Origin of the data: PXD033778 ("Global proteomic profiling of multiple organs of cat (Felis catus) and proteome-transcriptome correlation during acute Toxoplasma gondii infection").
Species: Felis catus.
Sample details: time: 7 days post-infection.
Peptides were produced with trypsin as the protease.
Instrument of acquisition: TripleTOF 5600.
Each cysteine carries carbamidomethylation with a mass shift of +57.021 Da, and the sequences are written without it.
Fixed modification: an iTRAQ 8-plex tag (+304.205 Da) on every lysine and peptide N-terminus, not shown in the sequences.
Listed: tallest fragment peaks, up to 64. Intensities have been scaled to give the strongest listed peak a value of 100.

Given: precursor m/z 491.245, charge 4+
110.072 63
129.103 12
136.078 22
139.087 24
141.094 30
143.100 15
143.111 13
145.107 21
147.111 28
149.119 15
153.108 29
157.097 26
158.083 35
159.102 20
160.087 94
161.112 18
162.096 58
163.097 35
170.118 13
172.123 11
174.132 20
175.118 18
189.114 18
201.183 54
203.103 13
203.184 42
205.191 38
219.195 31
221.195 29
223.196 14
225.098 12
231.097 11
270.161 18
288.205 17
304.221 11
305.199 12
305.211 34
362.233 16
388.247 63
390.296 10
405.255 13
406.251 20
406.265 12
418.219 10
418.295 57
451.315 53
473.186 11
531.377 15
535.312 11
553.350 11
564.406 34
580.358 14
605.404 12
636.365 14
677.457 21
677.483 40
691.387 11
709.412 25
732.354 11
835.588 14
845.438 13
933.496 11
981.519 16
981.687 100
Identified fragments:
451.315: y1
580.358: y2
709.412: y3
933.496: y5
406.265: b1
691.387: y3-H2O
535.312: b2-H2O
636.365: b3-H2O
110.072: Imm-H
305.211: cleaved tag
Match: TFTEMDSHEEK (90%)
Modified residues: only the fixed ones | Elemental formula: C70[13C]14H132N20[15N]2O29S | Observed mass: 1960.951 Da | Stretches of unproven order: F2-D6, S7-H8